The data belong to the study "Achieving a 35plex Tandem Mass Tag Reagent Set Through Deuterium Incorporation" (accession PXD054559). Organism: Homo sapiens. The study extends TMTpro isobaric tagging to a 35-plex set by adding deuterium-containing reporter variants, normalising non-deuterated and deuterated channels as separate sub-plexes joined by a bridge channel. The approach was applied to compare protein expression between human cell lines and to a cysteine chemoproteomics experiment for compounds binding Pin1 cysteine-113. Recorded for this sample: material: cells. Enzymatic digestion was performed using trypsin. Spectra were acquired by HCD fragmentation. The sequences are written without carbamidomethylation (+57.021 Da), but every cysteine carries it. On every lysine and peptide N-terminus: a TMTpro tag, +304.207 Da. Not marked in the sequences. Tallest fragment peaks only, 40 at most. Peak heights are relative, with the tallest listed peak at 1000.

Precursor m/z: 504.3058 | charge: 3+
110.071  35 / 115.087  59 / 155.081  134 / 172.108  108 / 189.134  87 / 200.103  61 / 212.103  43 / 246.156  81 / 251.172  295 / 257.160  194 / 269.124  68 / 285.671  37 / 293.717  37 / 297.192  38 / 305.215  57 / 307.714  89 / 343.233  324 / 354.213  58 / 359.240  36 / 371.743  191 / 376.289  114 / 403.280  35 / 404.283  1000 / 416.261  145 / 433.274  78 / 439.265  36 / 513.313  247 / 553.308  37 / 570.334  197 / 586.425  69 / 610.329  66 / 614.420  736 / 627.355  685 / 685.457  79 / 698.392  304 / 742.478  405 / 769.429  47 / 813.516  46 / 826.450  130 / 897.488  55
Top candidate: VPLAGAAGGPGIGR[+14.0157]
Match confidence: 90%
Lower-ranked matches: none
Mods: methylation on R14
Chemical formula: C61[13C]7H116N18[15N]2O18
Calculated mass: 1509.8952 Da
Mass error: +0.2 ppm
Share of listed intensity explained: 81%
Cleavages seen: 12 of 13
Protein match: Small nuclear ribonucleoprotein-associated proteins B and B' (SNRPB, P14678)
Location: 95-108
Assignments: int(GP) 155.081; y1-NH3 172.108; y1 189.134; int(AGA) 200.103; int(GGP) 212.103; y2 246.156; y5++ 257.160; int(GGPG) 269.124; y6++ 285.671; whole tag 305.215; y3 359.240; a1 376.289; b1 404.283; y4 416.261; y5 513.313; y6-NH3 553.308; y6 570.334; a3 586.425; y7-NH3 610.329; b3 614.420; y7 627.355; b4 685.457; y8 698.392; b5 742.478; y9 769.429; b6 813.516; y10 826.450; y11 897.488